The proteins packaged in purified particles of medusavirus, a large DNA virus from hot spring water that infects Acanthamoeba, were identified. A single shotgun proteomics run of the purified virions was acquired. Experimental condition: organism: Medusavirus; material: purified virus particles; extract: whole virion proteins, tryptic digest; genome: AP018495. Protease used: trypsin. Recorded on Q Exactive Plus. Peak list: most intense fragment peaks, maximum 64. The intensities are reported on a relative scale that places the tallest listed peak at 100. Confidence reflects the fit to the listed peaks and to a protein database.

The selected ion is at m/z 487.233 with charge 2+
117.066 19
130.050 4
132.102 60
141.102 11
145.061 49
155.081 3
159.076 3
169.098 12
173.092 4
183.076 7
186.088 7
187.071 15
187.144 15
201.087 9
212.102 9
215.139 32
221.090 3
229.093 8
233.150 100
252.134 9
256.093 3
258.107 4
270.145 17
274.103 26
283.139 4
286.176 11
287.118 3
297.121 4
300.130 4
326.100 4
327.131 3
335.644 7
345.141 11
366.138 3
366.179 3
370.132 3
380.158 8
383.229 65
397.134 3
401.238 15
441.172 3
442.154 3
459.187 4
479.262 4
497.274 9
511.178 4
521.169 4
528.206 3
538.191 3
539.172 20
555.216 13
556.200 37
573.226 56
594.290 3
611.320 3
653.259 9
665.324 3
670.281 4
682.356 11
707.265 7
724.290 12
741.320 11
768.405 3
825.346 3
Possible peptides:
* SGEANNPATL (confidence 0.99)
Mods: none | Calculated mass: 972.4512 Da | Matched intensity: 86% | Bonds covered: 8 of 9 | Precursor neutral mass: 972.451 Da | Order not fixed by the main ion series: S1-G2
Assigned peaks:
- y2, 233.150
- y4-H2O, 383.229
- y1, 132.102
- b6, 573.226
- b2, 145.061
- b6-NH3, 556.200
- y2-H2O, 215.139
- b3, 274.103
- a2, 117.066
- PAT internal, 270.145
- GE internal, 187.071
- y4, 401.238
- b6-H2O, 555.216
- PA internal, 169.098
- b8-NH3, 724.290
- y3-H2O, 286.176
- b8, 741.320
- PA-CO internal, 141.102
- b4, 345.141
- y7-H2O, 682.356
- b7-NH3, 653.259
- PAT-H2O internal, 252.134
- EA internal, 201.087
- NP internal, 212.102
- y5-H2O, 497.274
- NN internal, 229.093
- EA-H2O internal, 183.076
- AN internal, 186.088
- b5, 459.187
- GEA internal, 258.107
- ANN internal, 300.130
- b7, 670.281
- AT internal, 173.092
- NPA internal, 283.139
- b3-H2O, 256.093
- AT-H2O internal, 155.081
- GE-CO internal, 159.076
- b5-NH3, 442.154
- y6-H2O, 611.320
- b5-H2O, 441.172
- b9-NH3, 825.346
- b4-H2O, 327.131